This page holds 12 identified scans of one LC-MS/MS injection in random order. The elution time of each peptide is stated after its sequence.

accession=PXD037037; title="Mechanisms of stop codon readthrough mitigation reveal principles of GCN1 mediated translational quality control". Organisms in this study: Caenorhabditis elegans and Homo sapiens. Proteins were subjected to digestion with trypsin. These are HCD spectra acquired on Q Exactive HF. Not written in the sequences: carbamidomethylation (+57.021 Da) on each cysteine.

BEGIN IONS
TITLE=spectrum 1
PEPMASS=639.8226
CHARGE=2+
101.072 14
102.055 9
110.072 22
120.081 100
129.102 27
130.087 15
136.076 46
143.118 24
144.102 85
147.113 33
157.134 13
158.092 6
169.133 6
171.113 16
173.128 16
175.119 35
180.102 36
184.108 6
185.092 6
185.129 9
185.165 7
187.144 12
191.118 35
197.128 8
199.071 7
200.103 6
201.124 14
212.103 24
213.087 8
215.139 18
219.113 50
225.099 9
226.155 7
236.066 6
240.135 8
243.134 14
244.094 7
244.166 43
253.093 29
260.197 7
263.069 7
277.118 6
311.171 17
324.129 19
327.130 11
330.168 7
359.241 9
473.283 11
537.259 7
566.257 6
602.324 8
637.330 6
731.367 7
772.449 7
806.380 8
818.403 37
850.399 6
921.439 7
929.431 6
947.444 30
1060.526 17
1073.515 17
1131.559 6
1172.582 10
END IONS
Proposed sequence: FALESEEALNR, 99%
Peaks accounted for:
102.055  Imm-E
120.081  Imm-F
158.092  y1-17
175.119  y1
191.118  a2
219.113  b2
330.168  int(LES)
473.283  y4
602.324  y5
731.367  y6
818.403  y7
929.431  y8-18
947.444  y8
1060.526  y9
1131.559  y10
tR = 84.7 min

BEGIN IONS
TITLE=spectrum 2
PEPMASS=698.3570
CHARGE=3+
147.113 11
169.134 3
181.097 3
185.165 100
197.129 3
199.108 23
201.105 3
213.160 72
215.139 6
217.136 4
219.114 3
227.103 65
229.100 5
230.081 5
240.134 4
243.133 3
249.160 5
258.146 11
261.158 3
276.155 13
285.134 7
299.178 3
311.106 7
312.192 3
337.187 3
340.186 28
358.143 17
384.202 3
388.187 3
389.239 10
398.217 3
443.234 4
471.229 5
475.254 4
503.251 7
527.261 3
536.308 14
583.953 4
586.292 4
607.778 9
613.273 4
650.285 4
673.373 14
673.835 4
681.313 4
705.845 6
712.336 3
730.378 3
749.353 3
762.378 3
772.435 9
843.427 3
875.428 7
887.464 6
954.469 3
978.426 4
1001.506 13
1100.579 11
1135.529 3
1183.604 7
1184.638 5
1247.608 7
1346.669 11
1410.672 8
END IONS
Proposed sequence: VIMPEIYM[Oxidation]VNDVHFIEK, 99%
Peaks accounted for:
147.113  y1
185.165  a2
199.108  int(PE-28)
201.105  int(MP-28)
213.160  b2
215.139  int(EI-28)
227.103  int(PE)
229.100  int(MP)
243.133  int(EI)
258.146  y2-18
261.158  int(FI)
276.155  y2
285.134  int(HF)
311.106  int(YM[Oxidation])
337.187  y5(2+)
340.186  int(PEI)
358.143  int(MPE)
384.202  int(VHF)
389.239  y3
398.217  int(HFI)
471.229  int(IMPE)
503.251  int(PEIY)
527.261  int(HFIE)
536.308  y4
583.953  y14(3+)
650.285  int(PEIYM[Oxidation])
673.373  y5
705.845  y11(2+)
730.378  y12-64(2+)
749.353  int(PEIYM[Oxidation]V)
762.378  y12(2+)
772.435  y6
843.427  y14-64(2+)
875.428  y14(2+)
887.464  y7
1001.506  y8
1100.579  y9
1183.604  y10-64
1247.608  y10
1346.669  y11-64
1410.672  y11
tR = 140.5 min

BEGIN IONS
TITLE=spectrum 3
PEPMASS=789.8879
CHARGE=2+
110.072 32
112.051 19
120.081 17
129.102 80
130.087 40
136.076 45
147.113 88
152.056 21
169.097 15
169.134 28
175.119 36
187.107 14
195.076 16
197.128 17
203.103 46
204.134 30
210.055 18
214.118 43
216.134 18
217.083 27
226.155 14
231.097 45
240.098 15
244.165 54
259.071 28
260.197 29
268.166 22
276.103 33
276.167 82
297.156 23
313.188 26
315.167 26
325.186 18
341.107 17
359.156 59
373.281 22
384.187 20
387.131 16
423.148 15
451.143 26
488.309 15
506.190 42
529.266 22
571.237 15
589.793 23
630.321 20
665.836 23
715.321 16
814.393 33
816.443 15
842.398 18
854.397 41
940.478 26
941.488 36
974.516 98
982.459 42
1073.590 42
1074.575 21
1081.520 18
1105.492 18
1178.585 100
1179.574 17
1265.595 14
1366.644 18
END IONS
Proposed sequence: TEQM[Oxidation]VGTEQADLIK, 99%
Peaks accounted for:
129.102  y1-18
130.087  y1-17
147.113  y1
203.103  a2
231.097  b2
260.197  y2
359.156  b3
373.281  y3
488.309  y4
506.190  b4
665.836  y12-18(2+)
816.443  y7
974.516  y9
1073.590  y10
tR = 68.8 min

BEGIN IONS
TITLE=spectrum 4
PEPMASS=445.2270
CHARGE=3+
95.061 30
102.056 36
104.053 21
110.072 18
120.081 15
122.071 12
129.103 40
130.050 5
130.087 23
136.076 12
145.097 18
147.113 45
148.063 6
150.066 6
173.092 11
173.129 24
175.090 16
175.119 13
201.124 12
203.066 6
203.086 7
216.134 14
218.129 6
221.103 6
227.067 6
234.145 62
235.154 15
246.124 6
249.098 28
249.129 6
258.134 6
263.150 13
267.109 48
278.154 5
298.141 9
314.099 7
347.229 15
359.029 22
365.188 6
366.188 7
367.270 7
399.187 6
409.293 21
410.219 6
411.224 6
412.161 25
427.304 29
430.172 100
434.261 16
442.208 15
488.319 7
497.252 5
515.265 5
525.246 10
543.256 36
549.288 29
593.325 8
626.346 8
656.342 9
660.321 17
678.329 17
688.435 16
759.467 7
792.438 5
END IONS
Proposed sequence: EHYLLEDSLSK, 99%
Peaks accounted for:
102.056  a1
110.072  Imm-H
129.103  y1-18
130.087  y1-17
136.076  Imm-Y
147.113  y1
173.129  int(SL-28)
201.124  int(SL)
203.066  int(DS)
216.134  y2-18
234.145  y2
249.098  b2-18
267.109  b2
347.229  y3
412.161  b3-18
430.172  b3
434.261  y4
515.265  a4
525.246  b4-18
543.256  b4
549.288  y5
656.342  b5
660.321  y6-18
678.329  y6
tR = 77.6 min

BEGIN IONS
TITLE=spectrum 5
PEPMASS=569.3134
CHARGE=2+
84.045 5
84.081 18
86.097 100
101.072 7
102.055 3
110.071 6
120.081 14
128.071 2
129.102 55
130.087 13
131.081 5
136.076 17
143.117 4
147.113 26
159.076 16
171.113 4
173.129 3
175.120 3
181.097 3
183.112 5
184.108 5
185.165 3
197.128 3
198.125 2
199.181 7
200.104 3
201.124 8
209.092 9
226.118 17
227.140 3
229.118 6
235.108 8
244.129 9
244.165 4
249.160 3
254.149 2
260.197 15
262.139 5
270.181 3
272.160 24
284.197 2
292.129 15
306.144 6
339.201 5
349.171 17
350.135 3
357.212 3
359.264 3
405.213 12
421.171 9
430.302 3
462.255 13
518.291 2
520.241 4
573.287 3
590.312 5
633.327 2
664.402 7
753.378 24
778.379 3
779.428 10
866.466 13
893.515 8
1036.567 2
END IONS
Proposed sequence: TGLIYQISDK, 99%
Peaks accounted for:
84.045  Imm-Q-17
84.081  Imm-K-17
86.097  Imm-L/I
101.072  Imm-Q
129.102  y1-18
130.087  y1-17
131.081  a2
136.076  Imm-Y
143.117  int(GL-28)
147.113  y1
159.076  b2
171.113  int(GL)
173.129  int(IS-28)
183.112  int(IS-18)
201.124  int(IS)
244.129  y2-18
244.165  a3
254.149  b3-18
262.139  y2
272.160  b3
284.197  int(GLI)
292.129  int(YQ)
349.171  y3
405.213  int(IYQ)
462.255  y4
573.287  y5-17
590.312  y5
753.378  y6
866.466  y7
1036.567  y9
Looks chimeric with: DKLDSFAVIK, 2+, precursor 568.32. Ions: y2 260.197, b3 357.212, y3 359.264, y4 430.302, y6 664.402, y7 779.428
tR = 87.7 min

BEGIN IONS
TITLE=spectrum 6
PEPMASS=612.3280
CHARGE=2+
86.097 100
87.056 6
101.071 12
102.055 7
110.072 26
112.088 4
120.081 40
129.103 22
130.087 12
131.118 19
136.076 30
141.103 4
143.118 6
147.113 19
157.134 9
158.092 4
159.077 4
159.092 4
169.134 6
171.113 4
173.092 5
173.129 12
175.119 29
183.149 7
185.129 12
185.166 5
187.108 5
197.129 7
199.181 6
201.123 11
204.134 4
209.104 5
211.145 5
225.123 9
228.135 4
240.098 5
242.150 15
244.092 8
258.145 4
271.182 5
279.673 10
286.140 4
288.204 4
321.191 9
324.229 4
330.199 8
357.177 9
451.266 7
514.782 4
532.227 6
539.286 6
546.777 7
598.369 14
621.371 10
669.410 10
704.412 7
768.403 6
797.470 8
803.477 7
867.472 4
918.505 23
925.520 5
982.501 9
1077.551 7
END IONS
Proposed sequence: IQDVM[Oxidation]GIYIR, 99%
Peaks accounted for:
86.097  Imm-L/I
101.071  Imm-Q
112.088  Imm-R-17
136.076  Imm-Y
158.092  y1-17
175.119  y1
225.123  b2-17
242.150  b2
288.204  y2
357.177  b3
451.266  y3
539.286  b5-64
546.777  y9-18(2+)
621.371  y5
704.412  y6-64
768.403  y6
803.477  y7-64
867.472  y7
918.505  y8-64
982.501  y8
tR = 90.2 min

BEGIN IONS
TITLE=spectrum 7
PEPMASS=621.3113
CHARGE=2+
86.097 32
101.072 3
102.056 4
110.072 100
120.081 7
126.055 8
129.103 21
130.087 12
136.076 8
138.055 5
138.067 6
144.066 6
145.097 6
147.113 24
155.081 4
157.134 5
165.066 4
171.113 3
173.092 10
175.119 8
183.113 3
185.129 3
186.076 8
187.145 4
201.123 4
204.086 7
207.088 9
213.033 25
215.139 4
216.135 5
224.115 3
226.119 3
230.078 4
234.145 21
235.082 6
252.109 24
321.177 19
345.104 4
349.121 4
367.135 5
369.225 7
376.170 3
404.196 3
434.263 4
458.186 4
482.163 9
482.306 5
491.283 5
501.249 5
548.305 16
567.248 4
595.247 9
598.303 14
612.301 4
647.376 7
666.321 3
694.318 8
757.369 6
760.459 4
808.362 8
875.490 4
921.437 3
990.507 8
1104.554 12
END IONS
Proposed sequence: HNDDLVGGLSSK, 99%
Peaks accounted for:
86.097  Imm-L/I
110.072  Imm-H
129.103  y1-18
130.087  y1-17
147.113  y1
171.113  int(GL)
183.113  int(LS-18)
201.123  int(LS)
216.135  y2-18
224.115  a2
230.078  int(ND)
234.145  y2
235.082  b2-17
252.109  b2
321.177  y3
345.104  int(NDD)
349.121  b3-18
367.135  b3
376.170  b7(2+)
434.263  y4
458.186  int(NDDL)
482.163  b4
491.283  y5
548.305  y6
595.247  b5
612.301  precursor-18(2+)
647.376  y7
666.321  a6
694.318  b6
760.459  y8
808.362  b8
875.490  y9
921.437  b9
990.507  y10
1104.554  y11
tR = 48.1 min

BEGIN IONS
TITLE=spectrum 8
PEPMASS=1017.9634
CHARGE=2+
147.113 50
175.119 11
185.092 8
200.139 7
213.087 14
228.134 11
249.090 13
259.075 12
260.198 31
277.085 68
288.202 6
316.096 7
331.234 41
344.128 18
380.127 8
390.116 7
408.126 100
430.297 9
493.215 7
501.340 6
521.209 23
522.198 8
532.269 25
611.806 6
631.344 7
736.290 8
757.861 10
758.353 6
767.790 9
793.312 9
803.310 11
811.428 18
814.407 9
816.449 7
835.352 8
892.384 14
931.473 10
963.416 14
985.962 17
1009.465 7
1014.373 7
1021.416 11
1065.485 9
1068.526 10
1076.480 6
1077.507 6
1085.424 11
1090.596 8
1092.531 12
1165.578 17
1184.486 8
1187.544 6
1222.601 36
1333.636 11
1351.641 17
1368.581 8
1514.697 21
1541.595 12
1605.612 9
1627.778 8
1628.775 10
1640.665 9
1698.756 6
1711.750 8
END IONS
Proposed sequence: M[Oxidation]EMLYEGPHDDEAAVAIK, 99%
Peaks accounted for:
147.113  y1
213.087  b2-64
249.090  a2
259.075  b2-18
260.198  y2
277.085  b2
331.234  y3
344.128  b3-64
380.127  a3
390.116  b3-18
408.126  b3
430.297  y4
493.215  a4
501.340  y5
521.209  b4
611.806  y12(2+)
757.861  y14(2+)
767.790  b13(2+)
803.310  b14(2+)
814.407  y15(2+)
816.449  y8
931.473  y9
985.962  precursor-64(2+)
1009.465  precursor-17(2+)
1068.526  y10
1165.578  y11
1222.601  y12
1333.636  y13-18
1351.641  y13
1514.697  y14
1605.612  b14
1627.778  y15
1628.775  y15 13C
tR = 91.6 min

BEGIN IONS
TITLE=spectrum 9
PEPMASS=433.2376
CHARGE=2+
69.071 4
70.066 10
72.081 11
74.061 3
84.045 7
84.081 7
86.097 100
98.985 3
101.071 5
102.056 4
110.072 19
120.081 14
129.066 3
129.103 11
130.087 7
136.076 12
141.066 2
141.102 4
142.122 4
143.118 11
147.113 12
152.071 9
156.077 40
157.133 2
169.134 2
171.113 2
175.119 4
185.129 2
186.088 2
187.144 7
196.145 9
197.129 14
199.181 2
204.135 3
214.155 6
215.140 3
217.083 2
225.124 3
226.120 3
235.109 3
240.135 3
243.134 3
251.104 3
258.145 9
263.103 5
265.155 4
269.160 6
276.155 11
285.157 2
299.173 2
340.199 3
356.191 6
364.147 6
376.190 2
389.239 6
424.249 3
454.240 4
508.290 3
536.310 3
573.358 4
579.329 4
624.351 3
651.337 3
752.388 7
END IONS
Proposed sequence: ITDFLEK, 98%
Peaks accounted for:
74.061  Imm-T
84.045  Imm-E-18
84.081  Imm-K-17
86.097  Imm-L/I
102.056  Imm-E
120.081  Imm-F
129.103  y1-18
130.087  y1-17
147.113  y1
187.144  a2
197.129  b2-18
215.140  b2
217.083  int(TD)
225.124  int(LE-18)
235.109  int(DF-28)
243.134  int(LE)
258.145  y2-18
263.103  int(DF)
276.155  y2
376.190  int(DFL)
389.239  y3
536.310  y4
651.337  y5
752.388  y6
tR = 73.5 min

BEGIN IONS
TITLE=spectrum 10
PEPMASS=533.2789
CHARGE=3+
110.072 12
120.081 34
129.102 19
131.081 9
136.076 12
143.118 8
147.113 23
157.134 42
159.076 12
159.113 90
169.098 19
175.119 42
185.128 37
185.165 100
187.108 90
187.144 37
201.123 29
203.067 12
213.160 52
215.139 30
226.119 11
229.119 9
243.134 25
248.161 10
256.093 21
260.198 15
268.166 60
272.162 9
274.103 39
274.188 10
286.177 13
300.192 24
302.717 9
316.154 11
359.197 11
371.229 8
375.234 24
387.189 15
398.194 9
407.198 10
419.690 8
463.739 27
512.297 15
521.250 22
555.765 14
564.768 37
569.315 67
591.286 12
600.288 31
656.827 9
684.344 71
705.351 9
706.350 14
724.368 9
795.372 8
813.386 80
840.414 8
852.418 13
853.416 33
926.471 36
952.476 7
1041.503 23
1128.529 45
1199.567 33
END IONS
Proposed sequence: VSVLASDLEDGHTVR, 99%
Peaks accounted for:
110.072  Imm-H
131.081  int(AS-28)
157.134  int(LA-28)
159.076  int(AS)
159.113  a2
169.098  b2-18
175.119  y1
185.128  int(LA)
185.165  int(VL-28)
187.108  b2
201.123  int(TV)
203.067  int(SD)
213.160  int(VL)
215.139  int(LE-28)
229.119  int(DL)
243.134  int(LE)
256.093  int(ASD-18)
268.166  b3-18
272.162  int(LAS)
274.103  int(ASD)
274.188  y2
286.177  b3
300.192  int(SVL)
371.229  int(SVLA)
375.234  y3
387.189  int(LASD)
398.194  y7-18(2+)
407.198  y7(2+)
463.739  y8(2+)
512.297  y4
521.250  y9(2+)
555.765  y10-18(2+)
564.768  y10(2+)
569.315  y5
591.286  y11-18(2+)
600.288  y11(2+)
656.827  y12(2+)
684.344  y6
795.372  y7-18
813.386  y7
926.471  y8
1041.503  y9
1128.529  y10
1199.567  y11
tR = 79.9 min

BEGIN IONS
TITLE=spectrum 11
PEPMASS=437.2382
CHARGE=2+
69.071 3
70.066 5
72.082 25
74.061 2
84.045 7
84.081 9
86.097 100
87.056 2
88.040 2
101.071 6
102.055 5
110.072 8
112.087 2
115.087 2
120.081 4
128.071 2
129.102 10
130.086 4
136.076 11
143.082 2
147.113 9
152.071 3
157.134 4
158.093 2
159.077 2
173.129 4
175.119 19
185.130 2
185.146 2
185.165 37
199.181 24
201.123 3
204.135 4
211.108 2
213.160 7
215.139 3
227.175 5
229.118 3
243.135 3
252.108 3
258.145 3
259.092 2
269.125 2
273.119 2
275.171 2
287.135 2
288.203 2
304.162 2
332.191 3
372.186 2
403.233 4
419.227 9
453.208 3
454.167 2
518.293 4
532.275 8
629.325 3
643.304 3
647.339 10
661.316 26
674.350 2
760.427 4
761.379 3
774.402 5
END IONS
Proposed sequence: VIEEVER, 98%
Peaks accounted for:
72.082  Imm-V
84.045  Imm-E-18
86.097  Imm-L/I
102.055  Imm-E
112.087  Imm-R-17
158.093  y1-17
175.119  y1
185.165  a2
201.123  int(EV-28)
211.108  int(EV-18)
213.160  b2
215.139  int(IE-28)
229.118  int(EV)
243.135  int(IE)
259.092  int(EE)
287.135  y2-17
304.162  y2
403.233  y3
532.275  y4
643.304  y5-18
661.316  y5
774.402  y6
tR = 31.2 min

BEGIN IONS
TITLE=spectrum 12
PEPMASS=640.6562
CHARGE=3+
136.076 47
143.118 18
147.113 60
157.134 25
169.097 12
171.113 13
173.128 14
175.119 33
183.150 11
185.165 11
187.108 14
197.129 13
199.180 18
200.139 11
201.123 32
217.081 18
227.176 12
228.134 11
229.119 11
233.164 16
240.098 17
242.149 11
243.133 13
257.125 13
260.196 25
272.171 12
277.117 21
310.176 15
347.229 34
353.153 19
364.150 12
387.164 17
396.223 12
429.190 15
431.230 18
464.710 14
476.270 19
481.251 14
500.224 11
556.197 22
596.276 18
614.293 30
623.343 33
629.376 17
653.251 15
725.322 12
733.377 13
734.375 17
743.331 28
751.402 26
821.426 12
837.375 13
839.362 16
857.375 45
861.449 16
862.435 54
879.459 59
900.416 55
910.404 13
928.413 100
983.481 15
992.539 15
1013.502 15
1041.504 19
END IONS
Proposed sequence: ENRVDENAIQQFESLK, 99%
Peaks accounted for:
147.113  y1
173.128  int(SL-28)
201.123  int(SL)
217.081  int(ES)
242.149  int(IQ)
257.125  int(QQ)
260.196  y2
277.117  int(FE)
347.229  y3
364.150  int(FES)
429.190  b7(2+)
431.230  y7-18(2+)
464.710  b8(2+)
476.270  y4
481.251  b4-18
596.276  b5-18
614.293  b5
623.343  y5
725.322  b6-18
734.375  y6-17
743.331  b6
751.402  y6
839.362  b7-18
857.375  b7
861.449  y7-18
862.435  y7-17
879.459  y7
900.416  a8
910.404  b8-18
928.413  b8
992.539  y8
1013.502  a9
1041.504  b9
tR = 109.8 min